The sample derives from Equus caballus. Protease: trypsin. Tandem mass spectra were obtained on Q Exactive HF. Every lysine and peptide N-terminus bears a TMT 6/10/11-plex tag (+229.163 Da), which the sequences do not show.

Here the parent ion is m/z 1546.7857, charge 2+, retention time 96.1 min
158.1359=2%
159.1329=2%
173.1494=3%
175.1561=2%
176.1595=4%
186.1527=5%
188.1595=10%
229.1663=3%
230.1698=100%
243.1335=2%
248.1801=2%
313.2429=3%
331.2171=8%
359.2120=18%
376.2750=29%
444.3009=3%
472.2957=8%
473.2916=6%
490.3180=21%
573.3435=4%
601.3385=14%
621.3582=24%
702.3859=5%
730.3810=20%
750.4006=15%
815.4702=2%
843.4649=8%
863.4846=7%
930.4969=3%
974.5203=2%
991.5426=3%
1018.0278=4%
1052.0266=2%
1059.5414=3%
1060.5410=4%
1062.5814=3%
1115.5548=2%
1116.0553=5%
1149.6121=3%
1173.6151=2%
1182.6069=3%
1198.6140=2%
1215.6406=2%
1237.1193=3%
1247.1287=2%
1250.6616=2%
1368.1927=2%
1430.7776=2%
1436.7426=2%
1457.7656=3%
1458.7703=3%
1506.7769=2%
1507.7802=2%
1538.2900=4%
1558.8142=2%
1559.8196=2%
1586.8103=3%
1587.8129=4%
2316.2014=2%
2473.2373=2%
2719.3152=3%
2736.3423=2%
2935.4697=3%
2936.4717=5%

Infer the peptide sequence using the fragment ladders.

Since the precursor at m/z 1546.7857 has charge 2+, its neutral mass is 3091.557 Da.

With water plus a proton (19.018) as the starting point, the y ladder from the C-terminus reads:
y1 376.2750: +357.2572 = K(+229.16)
y2 490.3180: +114.0430 = N
y3 621.3582: +131.0402 = M
y4 750.4006: +129.0424 = E
y5 863.4846: +113.0840 = L/I
y6 991.5426: +128.0580 = Q
y7 1062.5814: +71.0388 = A
y8 1149.6121: +87.0307 = S
y9 1250.6616: +101.0495 = T
y 1506.7769: +256.1153 = a gap consistent with Q + Q
Whole peptide (MH+) minus the last y ion: 1585.79 = a stretch of undetermined residues

The b ions, taken from the N-terminus, build up from a proton (1.007):
b1 359.2120: +358.2047 = E with the terminal +229.16
b2 472.2957: +113.0837 = L/I
b3 601.3385: +129.0428 = E
b4 730.3810: +129.0425 = E
b5 843.4649: +113.0839 = L/I
b6 930.4969: +87.0320 = S
b7 1059.5414: +129.0445 = E
b8 1215.6406: +156.0992 = R
b10 1457.7656: +242.1250 = perhaps E + L/I (order unknown)
b11 1586.8103: +129.0447 = E

Reading, N- to C-terminus: ELEELSER[242.1250]E[256.1153]TSAQLEMNK (unresolved stretches are given as masses). Any L could be I.

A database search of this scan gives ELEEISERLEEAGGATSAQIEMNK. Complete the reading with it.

242.1250 = LE (calculated 242.127)
256.1153 = AGGA (calculated 256.117)
The whole peptide comes to 3091.575 Da, against 3091.557 measured.

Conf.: 0.99
Interpreted peaks: y1+ +K = 376.28, y2+ +N = 490.32, y3+ +M = 621.36, y4+ +E = 750.40, y5+ +I = 863.48, y6+ +Q = 991.54, y7+ +A = 1062.58, y8+ +S = 1149.61, y9+ +T = 1250.66, y13+ = 1506.78, b1+ +E = 359.21, b2+ +L = 472.30, b3+ +E = 601.34, b4+ +E = 730.38, b5+ +I = 843.46, b6+ +S = 930.50, b7+ +E = 1059.54, b8+ +R = 1215.64, b10+ +LE = 1457.77, b11+ +E = 1586.81, b19++ = 1115.55, y2-NH3+ = 473.29, y6-NH3+ = 974.52, b8-NH3+ = 1198.61, a1+ = 331.22, a2+ = 444.30, a3+ = 573.34, a4+ = 702.39, a5+ = 815.47, a11+ = 1558.81, p-NH3++ = 1538.29, internal-LE = 243.13, intact tag = 230.17, b19++ 13C = 1116.06, b10+ 13C = 1458.77, y13+ 13C = 1507.78, a11+ 13C = 1559.82, b11+ 13C = 1587.81